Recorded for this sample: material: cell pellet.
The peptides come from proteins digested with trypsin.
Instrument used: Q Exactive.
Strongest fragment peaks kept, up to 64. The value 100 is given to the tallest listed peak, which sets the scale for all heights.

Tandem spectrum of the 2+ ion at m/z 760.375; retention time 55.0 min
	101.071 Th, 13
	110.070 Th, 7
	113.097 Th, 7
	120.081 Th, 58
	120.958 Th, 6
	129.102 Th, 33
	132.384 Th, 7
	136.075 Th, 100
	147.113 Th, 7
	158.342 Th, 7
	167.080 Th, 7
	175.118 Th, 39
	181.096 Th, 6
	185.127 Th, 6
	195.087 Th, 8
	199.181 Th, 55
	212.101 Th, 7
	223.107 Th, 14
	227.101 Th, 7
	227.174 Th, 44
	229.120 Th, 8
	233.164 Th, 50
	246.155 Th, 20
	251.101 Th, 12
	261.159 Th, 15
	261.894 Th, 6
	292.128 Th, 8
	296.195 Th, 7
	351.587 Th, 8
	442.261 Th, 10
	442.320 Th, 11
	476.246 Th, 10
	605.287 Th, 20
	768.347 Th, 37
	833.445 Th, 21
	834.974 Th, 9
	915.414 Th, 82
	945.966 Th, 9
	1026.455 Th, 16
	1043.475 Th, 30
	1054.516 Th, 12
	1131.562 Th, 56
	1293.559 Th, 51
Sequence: ILSYQFYETEAR (99%)
Modifications: none
Elemental formula: C70H102N16O22
Matched intensity: 65%
Observed mass: 1518.735 Da
Residues whose order the peaks leave open: S3-Y4, T9-E10
Annotation:
136.075	imm(Y)
915.414	y7+
120.081	imm(F)
199.181	a2+
1293.559	y10+
227.174	b2+
175.118	y1+
768.347	y6+
1043.475	y8+
605.287	y5+
246.155	y2+
1026.455	y8-NH3+
223.107	internal SY-CO
101.071	imm(Q)
251.101	internal SY
476.246	y4+
292.128	internal YQ
296.195	b3-H2O+